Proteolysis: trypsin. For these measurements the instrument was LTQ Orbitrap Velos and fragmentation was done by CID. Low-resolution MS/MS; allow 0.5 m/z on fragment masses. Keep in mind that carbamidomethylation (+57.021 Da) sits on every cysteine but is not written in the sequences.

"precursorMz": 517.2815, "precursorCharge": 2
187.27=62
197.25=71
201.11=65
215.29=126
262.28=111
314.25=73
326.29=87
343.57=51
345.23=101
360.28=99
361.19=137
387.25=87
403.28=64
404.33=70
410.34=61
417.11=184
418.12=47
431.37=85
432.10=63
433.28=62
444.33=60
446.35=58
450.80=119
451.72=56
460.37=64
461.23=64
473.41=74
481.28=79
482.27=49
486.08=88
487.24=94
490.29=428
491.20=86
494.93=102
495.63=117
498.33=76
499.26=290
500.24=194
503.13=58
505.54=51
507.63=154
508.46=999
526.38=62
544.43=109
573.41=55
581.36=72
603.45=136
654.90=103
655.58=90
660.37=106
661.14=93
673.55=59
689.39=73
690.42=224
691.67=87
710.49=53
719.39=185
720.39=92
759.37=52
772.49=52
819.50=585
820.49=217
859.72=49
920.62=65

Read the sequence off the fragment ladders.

With a charge of 2+, the precursor at m/z 517.2815 amounts to 1032.548 Da as a neutral molecule.

Take water plus a proton (19.018) as the start and read the y series from the C-terminus:
y2 262.28: +243.26 = perhaps D + K/Q, or E + N, or G + W, or R + S (order unknown)
y3 361.19: +98.91 = V
y4 490.29: +129.10 = E
y5 603.45: +113.16 = L/I
y6 690.42: +86.97 = S
y7 819.50: +129.08 = E
y8 920.62: +101.12 = T
Last y ion to MH+: 112.94 = L/I

Reading from the N-terminal end, the b series starts at a proton (1.007):
b2 215.29: +214.28 = perhaps D + V, or L/I + T (order unknown)
b4 431.37: +216.08 = perhaps D + T, or E + S (order unknown)
b5 544.43: +113.06 = L/I
b7 772.49: +228.06 = perhaps D + L/I, or E + V, or M + P, or N + N (order unknown)
MH+ minus water minus the last b ion: 243.06 = perhaps D + K/Q, or E + N, or G + W, or R + S (order unknown)

Reading, N- to C-terminus: LTESLEV[gap 243.26] (unresolved stretches are given as masses). Any L could be I.

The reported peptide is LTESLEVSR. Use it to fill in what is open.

243.26: SR, 243.133 by calculation
The peptide's calculated mass is 1032.545 Da.

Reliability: firm, 99%
Assignments: a2 = 187.27; b2-H2O = 197.25; b2 = 215.29; y2 = 262.28; b3-H2O = 326.29; y3 = 361.19; a4 = 403.28; y7 2+ = 410.34; b4 = 431.37; y4-NH3 = 473.41; y4 = 490.29; y4 iso1 = 491.20; precursor-H2O 2+ = 508.46; b5-H2O = 526.38; b5 = 544.43; y5 = 603.45; y6 = 690.42; b7 = 772.49; y7 = 819.50; y7 iso1 = 820.49; y8 = 920.62